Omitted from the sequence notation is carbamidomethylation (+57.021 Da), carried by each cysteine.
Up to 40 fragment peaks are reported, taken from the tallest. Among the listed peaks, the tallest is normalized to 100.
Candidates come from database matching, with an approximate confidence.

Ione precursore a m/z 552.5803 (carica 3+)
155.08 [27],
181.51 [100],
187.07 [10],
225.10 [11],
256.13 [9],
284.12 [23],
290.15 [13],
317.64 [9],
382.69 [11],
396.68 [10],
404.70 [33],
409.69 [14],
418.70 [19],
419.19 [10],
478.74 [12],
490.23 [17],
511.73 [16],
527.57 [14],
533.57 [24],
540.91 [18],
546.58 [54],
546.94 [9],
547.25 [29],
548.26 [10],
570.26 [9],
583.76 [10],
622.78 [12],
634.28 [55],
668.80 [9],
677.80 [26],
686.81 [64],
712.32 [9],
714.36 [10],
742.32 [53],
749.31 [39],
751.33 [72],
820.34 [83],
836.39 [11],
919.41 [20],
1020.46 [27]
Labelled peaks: {"y2": 290.15, "y3": 419.19, "y4": 490.23, "y5": 547.25, "y6": 634.28, "y6²⁺": 317.64, "y7": 749.31, "y8": 820.34, "y9": 919.41, "y10": 1020.46, "y12²⁺": 622.78, "y14²⁺": 686.81, "y15²⁺": 751.33, "y16³⁺": 533.57, "b2": 155.08, "b3": 284.12, "b9": 836.39, "b9²⁺": 418.70, "b11²⁺": 511.73, "b13²⁺": 583.76, "y11-H2O²⁺": 570.26, "y14-H2O²⁺": 677.80, "y15-H2O²⁺": 742.32, "b9-H2O²⁺": 409.69, "a3": 256.13, "parent-H2O³⁺": 546.58, "EG internal": 187.07, "SH internal": 225.10}
Candidate sequences:
#1 GPEGASHTVADSGAEDR [99%]
PTMs: none
Elemental formula: C65H102N22O29
Precursor mass error: +0.5 ppm
Share of listed intensity explained: 76%
Backbone bonds with an ion: 13 of 16
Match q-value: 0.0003
Protein match: Fibrous sheath-interacting protein 1 (CHLRE_17g747897v5, A0A2K3CSA0)
Taxon: Chlamydomonas reinhardtii
Residues the ladder does not order: G4-A5, S6-H7, D16-R17

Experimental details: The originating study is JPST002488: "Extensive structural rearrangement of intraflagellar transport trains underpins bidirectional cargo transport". Derived from Chlamydomonas reinhardtii. Sample details: strain: CC-4422 (dhc1b-3, mt+); genotype: dhc1b-3 temperature-sensitive dynein-2 heavy chain mutant; material: cilia; treatment: 34 °C for 10 hours, in situ DSSO cross-linking; medium: Tris-acetate-phosphate (TAP); extract: DSSO cross-linked peptides, size exclusion chromatography fraction; fraction: SEC B12. For digestion, trypsin was used. Recorded on Orbitrap Eclipse.